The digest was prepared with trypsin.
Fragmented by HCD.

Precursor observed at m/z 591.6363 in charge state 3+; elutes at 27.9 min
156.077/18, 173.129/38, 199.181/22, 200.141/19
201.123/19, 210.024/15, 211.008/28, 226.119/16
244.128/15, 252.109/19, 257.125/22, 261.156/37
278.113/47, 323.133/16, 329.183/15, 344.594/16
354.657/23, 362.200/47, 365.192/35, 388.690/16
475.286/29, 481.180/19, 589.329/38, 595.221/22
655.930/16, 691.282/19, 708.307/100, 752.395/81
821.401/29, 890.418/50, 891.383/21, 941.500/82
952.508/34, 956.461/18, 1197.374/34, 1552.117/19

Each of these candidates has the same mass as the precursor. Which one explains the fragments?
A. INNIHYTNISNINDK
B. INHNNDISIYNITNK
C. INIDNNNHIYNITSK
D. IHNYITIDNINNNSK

Answer: B, INHNNDISIYNITNK. Per candidate, the matched b and y ions number 0 for A, 10 for B, 0 for C and 1 for D.

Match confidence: 99%
Fragment ions:
261.156: y2
362.200: y3
475.286: y4
589.329: y5
752.395: y6
952.508: y8
365.192: b3
708.307: b6
354.657: b6 2+
821.401: b7
244.128: y2-NH3
691.282: b6-NH3
890.418: b8-H2O
891.383: b8-NH3
200.141: a2
173.129: int IS-CO
201.123: int IS
252.109: int NH
278.113: int YN
329.183: int NIT
481.180: int HNND